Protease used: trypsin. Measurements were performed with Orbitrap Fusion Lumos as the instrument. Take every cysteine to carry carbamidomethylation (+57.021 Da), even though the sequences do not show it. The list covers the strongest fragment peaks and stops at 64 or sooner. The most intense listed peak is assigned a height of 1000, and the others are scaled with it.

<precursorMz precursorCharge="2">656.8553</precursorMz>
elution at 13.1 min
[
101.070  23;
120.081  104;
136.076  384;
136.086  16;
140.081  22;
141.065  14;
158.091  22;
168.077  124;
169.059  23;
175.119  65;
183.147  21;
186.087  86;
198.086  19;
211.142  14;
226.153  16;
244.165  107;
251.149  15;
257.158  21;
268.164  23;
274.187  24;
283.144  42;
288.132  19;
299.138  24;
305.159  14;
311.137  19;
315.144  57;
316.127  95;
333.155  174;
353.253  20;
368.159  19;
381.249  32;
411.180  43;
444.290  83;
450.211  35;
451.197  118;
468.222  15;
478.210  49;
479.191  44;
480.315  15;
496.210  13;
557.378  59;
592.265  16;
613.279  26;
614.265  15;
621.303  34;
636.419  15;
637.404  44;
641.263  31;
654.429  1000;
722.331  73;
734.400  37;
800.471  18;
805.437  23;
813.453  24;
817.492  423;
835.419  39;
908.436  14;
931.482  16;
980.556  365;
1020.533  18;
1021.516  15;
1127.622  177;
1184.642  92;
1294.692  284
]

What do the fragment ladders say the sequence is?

Precursor record: m/z 656.8553 | charge 2+ | neutral mass 1311.696 Da.

y ladder from the C-terminus, baseline water + proton = 19.018:
y1 175.119: +156.101 = R
y2 274.187: +99.068 = V
y4 444.290: +170.103 = possibly A + V, or G + L/I (order not shown)
y5 557.378: +113.088 = L/I
y6 654.429: +97.051 = P
y7 817.492: +163.063 = Y
y8 980.556: +163.064 = Y
y9 1127.622: +147.066 = F
y10 1184.642: +57.020 = G
From the end of the y ladder to the whole peptide (MH+): 128.06 = Q

b fragments, read from the N-terminus, starting with one proton (1.007):
b2 186.087: +185.080 = possibly A + N, or G + Q (order not shown)
b3 333.155: +147.068 = F

What the steps support is QGFYYPL<gap 170.103>VR; they leave the rest open. I and L are not distinguished.

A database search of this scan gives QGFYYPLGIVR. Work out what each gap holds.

170.103 Da is GI, whose residues add up to 170.106.
The whole peptide comes to 1311.698 Da, against 1311.696 measured.

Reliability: firm
Matched peaks:
| m/z | ion |
|---|---|
| 654.429 | y6 |
| 817.492 | y7 |
| 136.076 | immonium Y |
| 980.556 | y8 |
| 1127.622 | y9 |
| 333.155 | b3 |
| 168.077 | b2-H2O |
| 120.081 | immonium F |
| 316.127 | b3-NH3 |
| 1184.642 | y10 |
| 186.087 | b2 |
| 444.290 | y4 |
| 175.119 | y1 |
| 557.378 | y5 |
| 315.144 | b3-H2O |
| 478.210 | b4-H2O |
| 479.191 | b4-NH3 |
| 637.404 | y6-NH3 |
| 283.144 | int. FY-CO |
| 381.249 | int. PLGI |
| 274.187 | y2 |
| 101.070 | a1 |
| 169.059 | b2-NH3 |
| 268.164 | int. PLG |
| 158.091 | a2 |
| 183.147 | int. PL-CO |
| 257.158 | y2-NH3 |
| 311.137 | int. FY |
| 368.159 | int. GFY |
| 800.471 | y7-NH3 |
| 1021.516 | b9-H2O |
| 480.315 | int. PLGIV |
| 305.159 | a3 |
| 211.142 | int. PL |
| 908.436 | b8-H2O |